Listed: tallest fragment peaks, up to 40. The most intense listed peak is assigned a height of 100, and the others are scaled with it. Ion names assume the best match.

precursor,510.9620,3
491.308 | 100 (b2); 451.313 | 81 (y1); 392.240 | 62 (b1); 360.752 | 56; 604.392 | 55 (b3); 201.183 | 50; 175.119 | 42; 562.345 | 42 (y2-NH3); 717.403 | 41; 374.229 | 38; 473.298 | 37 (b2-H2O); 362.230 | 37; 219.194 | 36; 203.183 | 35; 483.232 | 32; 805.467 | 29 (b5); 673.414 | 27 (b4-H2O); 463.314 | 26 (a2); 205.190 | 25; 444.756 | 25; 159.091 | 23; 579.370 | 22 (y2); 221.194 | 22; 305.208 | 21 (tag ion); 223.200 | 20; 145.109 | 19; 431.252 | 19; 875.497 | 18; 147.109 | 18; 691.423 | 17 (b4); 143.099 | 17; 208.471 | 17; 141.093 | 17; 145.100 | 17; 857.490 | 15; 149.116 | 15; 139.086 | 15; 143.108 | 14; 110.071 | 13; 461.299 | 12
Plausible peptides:
1. (itraq8)-SVLSNM(ox)QK(itraq8), near certain, 99%
Modified residues: an iTRAQ 8-plex tag on the N-terminus, oxidation on M6 and an iTRAQ 8-plex tag on K8 | Theoretical neutral mass: 1529.8697 Da | Precursor mass error: -3.6 ppm | Intensity explained: 42% | Bond coverage: 7 of 7 | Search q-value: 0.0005 | Neutral mass: 1529.864 Da | Residues whose order the peaks leave open: none

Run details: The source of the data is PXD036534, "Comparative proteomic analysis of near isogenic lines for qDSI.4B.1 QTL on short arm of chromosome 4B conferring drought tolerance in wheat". The sample analysed here came from Triticum aestivum. Near-isogenic wheat lines differing at the drought tolerance QTL qDSI.4B.1 on chromosome 4BS (tolerant versus susceptible isolines) were grown under well-watered or drought stress conditions, and flag leaves were sampled 7 days after anthesis. Leaf proteomes were compared by iTRAQ 8-plex labelling to find proteins behind the tolerance, with three biological replicates. Sample details: strain: near-isogenic line pair qDSI.4B.1-8; material: flag leaf; time: 7 days after anthesis; fraction: 8. The sample was digested using trypsin. Run on Q Exactive HF.